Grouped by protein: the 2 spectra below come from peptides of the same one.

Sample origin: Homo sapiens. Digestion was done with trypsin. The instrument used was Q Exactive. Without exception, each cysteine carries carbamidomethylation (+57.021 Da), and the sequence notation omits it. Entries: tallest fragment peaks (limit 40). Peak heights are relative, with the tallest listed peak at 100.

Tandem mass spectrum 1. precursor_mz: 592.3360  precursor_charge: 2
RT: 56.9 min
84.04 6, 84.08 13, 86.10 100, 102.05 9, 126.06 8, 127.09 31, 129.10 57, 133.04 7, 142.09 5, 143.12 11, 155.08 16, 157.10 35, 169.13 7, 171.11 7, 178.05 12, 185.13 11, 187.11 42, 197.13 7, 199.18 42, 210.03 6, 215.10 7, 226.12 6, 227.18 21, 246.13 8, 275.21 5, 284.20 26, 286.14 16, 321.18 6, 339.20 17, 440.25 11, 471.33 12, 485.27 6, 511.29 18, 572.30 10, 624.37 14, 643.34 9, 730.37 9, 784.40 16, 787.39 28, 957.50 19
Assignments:
imm L/I	86.10
internal VG-CO	129.10
a2	199.18
internal SV	187.11
internal VG	157.10
y9	787.39
b3	284.20
b2	227.18
y11	957.50
y1	185.13
internal LG-CO	143.12
y6	572.30
y7	643.34
y8	730.37
internal LG	171.11
y5	485.27
Peptide call: LLGLGSASGSVGR[Label:13C(6)15N(4)] (99%)

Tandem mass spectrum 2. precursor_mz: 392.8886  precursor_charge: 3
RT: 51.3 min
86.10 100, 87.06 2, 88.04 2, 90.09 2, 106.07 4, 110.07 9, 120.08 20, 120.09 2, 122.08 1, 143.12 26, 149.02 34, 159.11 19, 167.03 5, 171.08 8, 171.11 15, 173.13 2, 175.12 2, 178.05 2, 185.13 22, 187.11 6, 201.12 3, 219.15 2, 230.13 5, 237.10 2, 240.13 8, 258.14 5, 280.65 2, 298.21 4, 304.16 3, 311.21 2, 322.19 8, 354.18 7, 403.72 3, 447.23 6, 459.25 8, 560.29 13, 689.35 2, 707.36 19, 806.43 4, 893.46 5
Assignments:
imm L/I	86.10
a2	143.12
y1	185.13
imm F	120.08
y5	707.36
internal SV-CO	159.11
b2	171.11
y4	560.29
imm H	110.07
y3	459.25
internal GLS-H2O	240.13
y2	322.19
y5(2+)	354.18
y7(2+)	447.23
internal SV	187.11
y7	893.46
internal GLS	258.14
y3(2+)	230.13
y6	806.43
y6(2+)	403.72
internal LS	201.12
internal LS-CO	173.13
y5-H2O	689.35
y4(2+)	280.65
Peptide call: LGLSVFTHHR[Label:13C(6)15N(4)] (99%)

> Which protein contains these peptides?
Multiple myeloma tumor-associated protein 2 (MMTAG2, Q9BU76).

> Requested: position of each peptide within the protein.
LLGLGSASGSVGR (118-130), LGLSVFTHHR (143-152).

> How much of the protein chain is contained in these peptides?
The peptides cover 23 of the 263 residues, i.e. 9%.